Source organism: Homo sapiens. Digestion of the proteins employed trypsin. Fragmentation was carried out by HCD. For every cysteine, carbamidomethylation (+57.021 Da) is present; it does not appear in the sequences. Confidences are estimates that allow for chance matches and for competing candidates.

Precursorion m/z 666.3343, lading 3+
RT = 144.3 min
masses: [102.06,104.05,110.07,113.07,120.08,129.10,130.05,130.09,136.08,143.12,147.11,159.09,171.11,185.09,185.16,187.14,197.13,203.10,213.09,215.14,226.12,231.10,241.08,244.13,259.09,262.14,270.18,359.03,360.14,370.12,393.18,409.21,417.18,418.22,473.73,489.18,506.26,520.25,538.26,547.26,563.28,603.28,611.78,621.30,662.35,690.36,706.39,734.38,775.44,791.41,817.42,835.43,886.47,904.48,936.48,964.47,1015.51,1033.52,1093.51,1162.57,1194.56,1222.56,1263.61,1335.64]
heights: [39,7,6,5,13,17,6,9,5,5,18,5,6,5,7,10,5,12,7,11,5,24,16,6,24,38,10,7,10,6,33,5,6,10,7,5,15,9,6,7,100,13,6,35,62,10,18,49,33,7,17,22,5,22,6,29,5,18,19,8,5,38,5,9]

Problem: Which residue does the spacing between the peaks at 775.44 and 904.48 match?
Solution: Gap 129.04: glutamate (E), residue mass 129.04.

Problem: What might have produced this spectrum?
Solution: FRSETITEEELVGLMN(deam)K (confidence 0.99)

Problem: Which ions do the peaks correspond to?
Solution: 102.06: imm(E); 104.05: imm(M); 120.08: imm(F); 129.10: y1-H2O; 130.09: y1-NH3; 143.12: int GL-CO; 147.11: y1; 171.11: int GL; 187.14: int TI-CO; 197.13: int TI-H2O; 203.10: int ET-CO; 213.09: int ET-H2O; 215.14: int TI; 231.10: int ET; 241.08: int EE-H2O; 244.13: y2-H2O; 259.09: int EE; 262.14: y2; 270.18: int LVG; 360.14: int TEE; 393.18: y3; 409.21: b7-H2O++; 417.18: int GLMN(deam); 418.22: b7++; 473.73: b8-H2O++; 489.18: int TEEE; 506.26: y4; 520.25: b4; 538.26: b9-H2O++; 547.26: b9++; 563.28: y5; 603.28: b5-H2O; 611.78: b10++; 621.30: b5; 662.35: y6; 706.39: a6; 734.38: b6; 775.44: y7; 817.42: b7-H2O; 835.43: b7; 886.47: y8-H2O; 904.48: y8; 936.48: a8; 964.47: b8; 1015.51: y9-H2O; 1033.52: y9; 1093.51: b9; 1162.57: y10; 1194.56: a10; 1222.56: b10; 1263.61: y11; 1335.64: b11

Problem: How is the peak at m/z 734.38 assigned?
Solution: The identity of the m/z 734.38 peak is b6: the first 6 residues (FRSETI), charge 1+.